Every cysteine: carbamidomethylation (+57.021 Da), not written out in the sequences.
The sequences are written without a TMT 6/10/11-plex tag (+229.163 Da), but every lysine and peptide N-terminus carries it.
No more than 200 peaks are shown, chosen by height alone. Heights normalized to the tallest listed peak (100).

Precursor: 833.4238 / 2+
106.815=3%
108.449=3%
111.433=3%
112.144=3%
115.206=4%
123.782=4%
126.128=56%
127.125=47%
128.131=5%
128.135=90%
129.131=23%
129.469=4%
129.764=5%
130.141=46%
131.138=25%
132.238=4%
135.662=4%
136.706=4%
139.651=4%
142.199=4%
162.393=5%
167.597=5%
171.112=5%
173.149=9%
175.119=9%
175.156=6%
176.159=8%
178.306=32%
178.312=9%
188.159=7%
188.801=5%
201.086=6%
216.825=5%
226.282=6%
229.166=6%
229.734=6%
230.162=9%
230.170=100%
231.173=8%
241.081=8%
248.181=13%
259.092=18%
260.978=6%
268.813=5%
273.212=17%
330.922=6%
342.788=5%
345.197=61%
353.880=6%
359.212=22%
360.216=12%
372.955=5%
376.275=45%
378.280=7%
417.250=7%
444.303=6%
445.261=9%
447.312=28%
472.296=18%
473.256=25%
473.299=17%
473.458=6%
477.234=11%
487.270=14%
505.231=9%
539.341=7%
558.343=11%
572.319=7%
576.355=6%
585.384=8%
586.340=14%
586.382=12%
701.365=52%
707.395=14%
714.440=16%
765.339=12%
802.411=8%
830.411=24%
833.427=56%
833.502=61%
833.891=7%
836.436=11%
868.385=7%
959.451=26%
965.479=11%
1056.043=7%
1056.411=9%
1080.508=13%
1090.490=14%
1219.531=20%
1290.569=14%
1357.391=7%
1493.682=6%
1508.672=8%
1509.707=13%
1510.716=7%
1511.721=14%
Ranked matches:
1. DQLDEEMEAK (confidence 99%)
PTMs: only the fixed ones; Elemental formula: C64[13C]8H118N14[15N]2O26S; Monoisotopic mass: 1664.8333 Da; Cleavages seen: 9 of 9; From protein: Myosin-11 (Myh11, O08638); Protein's organism: Mus musculus; Precursor neutral mass: 1664.833 Da; Order not fixed by the main ion series: none
Annotation: reporter at 126.128, reporter at 127.125, reporter at 128.131, reporter at 128.135, reporter at 129.131, reporter at 130.141, reporter at 131.138, whole tag at 230.170, whole tag M+1 at 231.173, b1 at 345.197, y1 at 376.275, a2 at 445.261, y2 at 447.312, b2 at 473.256, a3 at 558.343, y3 at 576.355, b3 at 586.340, b4 at 701.365, y4 at 707.395, a5 at 802.411, b5 at 830.411, parent++ at 833.427, y5 at 836.436, b6 at 959.451, y6 at 965.479, y7 at 1080.508, b7 at 1090.490, b8 at 1219.531, b9 at 1290.569

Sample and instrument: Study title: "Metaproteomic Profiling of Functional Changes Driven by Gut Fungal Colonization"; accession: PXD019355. The sample derives from Mus musculus. Experimental condition: material: jejunal tissue. Peptides were produced with trypsin as the protease. The measurements used Orbitrap Fusion Lumos as the mass spectrometer and HCD for fragmentation.